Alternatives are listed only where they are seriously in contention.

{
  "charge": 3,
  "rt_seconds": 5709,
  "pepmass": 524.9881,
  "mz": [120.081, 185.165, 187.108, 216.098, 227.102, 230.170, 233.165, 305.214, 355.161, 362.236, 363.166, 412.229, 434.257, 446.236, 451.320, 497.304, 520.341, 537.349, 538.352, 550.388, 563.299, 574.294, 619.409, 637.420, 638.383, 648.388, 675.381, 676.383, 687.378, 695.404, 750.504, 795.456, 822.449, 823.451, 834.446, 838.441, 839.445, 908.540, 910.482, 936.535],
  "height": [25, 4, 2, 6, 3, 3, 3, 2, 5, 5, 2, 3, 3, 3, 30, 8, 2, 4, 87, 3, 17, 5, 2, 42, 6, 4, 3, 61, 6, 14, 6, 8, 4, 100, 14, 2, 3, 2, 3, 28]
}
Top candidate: [TMTpro]-EELFIVSK[TMTpro]
Confidence in the match: 99%
Mods: a TMTpro tag on the N-terminus and a TMTpro tag on K8 | Calculated mass: 1571.9420 Da | Error: +0.3 ppm | Explained intensity: 79% | Backbone bonds with an ion: 7 of 7 | Protein match: Aldo-keto reductase family 1 member B1 (AKR1B1, P15121) | Protein positions: 71-78 | Protein's organism: Homo sapiens | Neutral mass: 1571.942 Da
Matched peaks:
m/z 451.320: y1
m/z 538.352: y2
m/z 637.420: y3
m/z 750.504: y4
m/z 434.257: b1
m/z 563.299: b2
m/z 676.383: b3
m/z 823.451: b4
m/z 936.535: b5
m/z 520.341: y2-H2O
m/z 619.409: y3-H2O
m/z 648.388: a3
m/z 795.456: a4
m/z 908.540: a5
m/z 187.108: VS internal
m/z 120.081: Imm-F
m/z 305.214: whole tag

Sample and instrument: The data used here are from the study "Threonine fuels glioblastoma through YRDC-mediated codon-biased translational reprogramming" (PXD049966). The sample analysed here came from Homo sapiens. Conditions of this sample: strain: GSC456; material: glioblastoma stem cells; health: glioblastoma; fraction: 04. The protease used was trypsin. The fragmentation method was HCD, and the measurements were made on Orbitrap Fusion Lumos.